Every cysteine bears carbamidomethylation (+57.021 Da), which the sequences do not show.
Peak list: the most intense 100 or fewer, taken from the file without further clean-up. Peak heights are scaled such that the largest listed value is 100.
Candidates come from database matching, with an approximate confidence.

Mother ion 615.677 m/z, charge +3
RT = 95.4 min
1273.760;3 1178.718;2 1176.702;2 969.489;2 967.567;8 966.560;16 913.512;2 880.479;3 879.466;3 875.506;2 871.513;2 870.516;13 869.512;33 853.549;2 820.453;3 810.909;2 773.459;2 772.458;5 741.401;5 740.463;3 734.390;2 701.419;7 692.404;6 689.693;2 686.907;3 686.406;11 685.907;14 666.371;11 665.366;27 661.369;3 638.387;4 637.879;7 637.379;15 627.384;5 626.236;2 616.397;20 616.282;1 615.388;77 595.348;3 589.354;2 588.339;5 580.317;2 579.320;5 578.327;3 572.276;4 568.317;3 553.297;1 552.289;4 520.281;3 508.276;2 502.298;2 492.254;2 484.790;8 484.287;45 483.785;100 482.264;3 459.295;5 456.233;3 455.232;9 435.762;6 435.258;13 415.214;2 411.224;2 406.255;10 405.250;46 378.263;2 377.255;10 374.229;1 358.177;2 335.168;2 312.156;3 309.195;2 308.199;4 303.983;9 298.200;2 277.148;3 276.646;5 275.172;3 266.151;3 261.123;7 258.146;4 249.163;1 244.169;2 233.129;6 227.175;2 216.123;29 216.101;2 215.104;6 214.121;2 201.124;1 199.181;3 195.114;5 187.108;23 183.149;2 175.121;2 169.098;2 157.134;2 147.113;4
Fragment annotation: 147.113 y1 +K | 275.172 y2 +Q | 459.295 y4 +AI | 588.339 y5 +E | 701.419 y6 +I | 772.458 y7 +A | 869.512 y8 +P | 435.258 y8²⁺ | 966.560 y9 +P | 483.785 y9²⁺ | 1176.702 y11 +PL | 1273.760 y12 +P | 637.379 y12²⁺ | 685.907 y13²⁺ +P | 215.104 b2 +DV | 312.156 b3 +P | 572.276 b5 +YP | 879.466 b8 +PPL | 258.146 y2-NH3 | 187.108 a2 | 169.098 int. PA | 195.114 int. PP | 233.129 int. PY-CO | 261.123 int. PY | 266.151 int. PPA | 308.199 int. PPL | 358.177 int. PYP | 405.250 int. PPPL | 411.224 int. PAIE | 455.232 int. PYPP | 482.264 int. PAIEA | 508.276 int. PPAIE | 595.348 int. PAIEAI | 665.366 int. PYPPPL | 406.255 int. PPPL isotope | 435.762 y8²⁺ isotope | 456.233 int. PYPP isotope | 484.287 y9²⁺ isotope | 484.790 y9²⁺ 2nd isotope | 637.879 y12²⁺ isotope | 666.371 int. PYPPPL isotope | 686.406 y13²⁺ isotope | 686.907 y13²⁺ 2nd isotope | 773.459 y7 isotope | 870.516 y8 isotope | 871.513 y8 2nd isotope | 967.567 y9 isotope
Proposed sequence: DVPYPPPLPPAIEAIQK
Confidence in the match: near certain
Calculated monoisotopic mass: 1844.0084 Da; Backbone bonds with an ion: 13 of 16; Precursor neutral mass: 1844.009 Da; Residues whose order the peaks leave open: D1-V2, P7-L8, A14-I15
Likely interfering peptide: SGAYLIPLLER [z=2] - 175.121 y1 | 216.101 b3 | 627.384 y5 | 740.463 y6 | 853.549 y7

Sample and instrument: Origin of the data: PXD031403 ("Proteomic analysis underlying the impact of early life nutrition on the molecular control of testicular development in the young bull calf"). Organism: Bos taurus. The sample: material: testes parenchyma. Proteolytic enzyme: trypsin. Instrument used: Q Exactive. Fragmentation used: HCD.